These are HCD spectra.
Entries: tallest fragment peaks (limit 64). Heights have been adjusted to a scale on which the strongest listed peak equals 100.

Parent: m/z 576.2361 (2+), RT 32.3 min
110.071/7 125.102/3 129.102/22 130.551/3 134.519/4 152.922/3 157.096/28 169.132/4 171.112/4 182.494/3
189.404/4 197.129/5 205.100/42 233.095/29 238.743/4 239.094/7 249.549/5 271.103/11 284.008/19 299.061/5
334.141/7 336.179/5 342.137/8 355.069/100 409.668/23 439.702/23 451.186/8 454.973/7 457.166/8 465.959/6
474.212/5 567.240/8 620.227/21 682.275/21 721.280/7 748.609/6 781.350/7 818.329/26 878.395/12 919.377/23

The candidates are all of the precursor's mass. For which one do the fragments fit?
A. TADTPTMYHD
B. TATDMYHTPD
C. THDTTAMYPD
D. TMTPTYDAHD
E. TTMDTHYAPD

D. b and y ions matched: 1 for A, 0 for B, 0 for C, 10 for D and 3 for E.

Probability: 99%
Peak identities:
m/z 110.07: imm H
m/z 205.10: a2
m/z 233.10: b2
m/z 271.10: y2
m/z 334.14: b3
m/z 342.14: y3
m/z 409.67: y7++
m/z 451.19: y8-H2O++
m/z 457.17: y4
m/z 620.23: y5
m/z 721.28: y6
m/z 818.33: y7
m/z 919.38: y8